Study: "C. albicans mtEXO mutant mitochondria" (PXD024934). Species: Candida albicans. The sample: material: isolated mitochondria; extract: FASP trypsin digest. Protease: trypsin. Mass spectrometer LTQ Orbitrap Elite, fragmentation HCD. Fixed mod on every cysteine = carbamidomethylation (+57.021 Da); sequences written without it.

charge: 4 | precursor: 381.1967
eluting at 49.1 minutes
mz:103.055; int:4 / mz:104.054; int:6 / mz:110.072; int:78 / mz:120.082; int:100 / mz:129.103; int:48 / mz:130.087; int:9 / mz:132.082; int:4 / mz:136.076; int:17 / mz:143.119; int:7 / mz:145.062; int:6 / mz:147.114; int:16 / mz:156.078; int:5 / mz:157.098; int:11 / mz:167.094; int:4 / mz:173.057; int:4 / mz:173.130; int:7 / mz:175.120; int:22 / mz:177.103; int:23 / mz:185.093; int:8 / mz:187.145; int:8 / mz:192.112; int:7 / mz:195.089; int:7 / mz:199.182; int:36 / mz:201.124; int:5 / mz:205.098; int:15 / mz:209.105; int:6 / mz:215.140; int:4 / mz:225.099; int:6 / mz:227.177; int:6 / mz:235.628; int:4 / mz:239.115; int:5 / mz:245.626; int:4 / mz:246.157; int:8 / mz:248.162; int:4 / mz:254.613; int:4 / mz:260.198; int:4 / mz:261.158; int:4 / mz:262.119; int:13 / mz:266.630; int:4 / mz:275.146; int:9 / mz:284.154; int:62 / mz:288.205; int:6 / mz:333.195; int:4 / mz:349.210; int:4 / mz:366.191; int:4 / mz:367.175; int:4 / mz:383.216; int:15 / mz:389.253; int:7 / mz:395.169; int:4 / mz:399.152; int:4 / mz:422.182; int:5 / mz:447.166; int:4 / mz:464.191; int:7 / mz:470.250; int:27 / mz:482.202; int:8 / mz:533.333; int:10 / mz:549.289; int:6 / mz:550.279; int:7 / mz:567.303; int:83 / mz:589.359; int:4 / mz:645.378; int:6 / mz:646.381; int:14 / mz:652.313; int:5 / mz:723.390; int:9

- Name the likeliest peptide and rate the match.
    DGAHTIGFGVPSHAR: 99%

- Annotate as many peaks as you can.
  imm H: 110.072
imm F: 120.082
int. GV-CO: 129.103
a2: 145.062
int. GV: 157.098
b2: 173.057
y1: 175.120
int. GF-CO: 177.103
int. PS: 185.093
int. TI-CO: 187.145
y3++: 192.112
int. GF: 205.098
int. AH: 209.105
int. TI: 215.140
int. SH: 225.099
y4++: 235.628
int. HT: 239.115
y2: 246.157
int. GFG: 262.119
y5++: 284.154
y3-NH3: 366.191
int. GAHT: 367.175
y3: 383.216
b5-H2O: 464.191
y4: 470.250
b5: 482.202
y5-H2O: 549.289
y5-NH3: 550.279
y5: 567.303
b7: 652.313
y7: 723.390

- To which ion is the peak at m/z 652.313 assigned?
  Peak m/z 652.313 -> b7: the first 7 residues (DGAHTIG), charge 1+.